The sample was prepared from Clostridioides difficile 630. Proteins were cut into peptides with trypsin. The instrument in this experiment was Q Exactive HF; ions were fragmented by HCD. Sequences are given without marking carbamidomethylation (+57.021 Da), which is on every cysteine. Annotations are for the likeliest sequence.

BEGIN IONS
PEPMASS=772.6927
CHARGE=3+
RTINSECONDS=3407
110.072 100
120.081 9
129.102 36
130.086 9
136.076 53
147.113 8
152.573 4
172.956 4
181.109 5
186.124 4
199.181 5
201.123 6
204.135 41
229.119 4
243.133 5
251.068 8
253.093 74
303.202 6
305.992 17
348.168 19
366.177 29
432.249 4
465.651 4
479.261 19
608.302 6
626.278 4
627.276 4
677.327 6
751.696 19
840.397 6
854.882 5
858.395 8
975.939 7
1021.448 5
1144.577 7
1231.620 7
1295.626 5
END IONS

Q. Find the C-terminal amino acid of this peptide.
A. Lysine (K)

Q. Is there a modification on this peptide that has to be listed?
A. Yes, as follows: oxidation on M12.

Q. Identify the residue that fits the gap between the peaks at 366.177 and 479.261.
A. The distance between the peaks is 113.084, which fits the residue mass of leucine or isoleucine (L/I), 113.084.

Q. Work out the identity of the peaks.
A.
* 147.113 = y(1)
* 204.135 = y(2)
* 303.202 = y(3)
* 432.249 = y(4)
* 854.882 = y(14)++
* 975.939 = y(16)++
* 253.093 = b(2)
* 366.177 = b(3)
* 479.261 = b(4)
* 608.302 = b(5)
* 348.168 = b(6)++
* 858.395 = b(7)
* 1021.448 = b(8)
* 129.102 = y(1)-H2O
* 130.086 = y(1)-NH3
* 186.124 = y(2)-H2O
* 1144.577 = y(10)-CH4SO
* 677.327 = b(6)-H2O
* 840.397 = b(7)-H2O
* 201.123 = int(DI-CO)
* 229.119 = int(DI)
* 243.133 = int(IE)
* 110.072 = immonium H
* 120.081 = immonium F
* 136.076 = immonium Y

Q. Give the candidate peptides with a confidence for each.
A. {"HDIIESYYSPNM(+15.99)RFDEVGK": "almost certain"}

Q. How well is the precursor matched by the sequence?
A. Theoretical m/z = 772.6916, thus error = +1.5 ppm.

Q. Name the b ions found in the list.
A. b2, b3, b4, b5, b6, b7 and b8.

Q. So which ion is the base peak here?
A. m/z 110.072 is due to immonium H, that is, the immonium ion of histidine.

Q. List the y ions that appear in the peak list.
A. y1, y2, y3, y4, y14 and y16.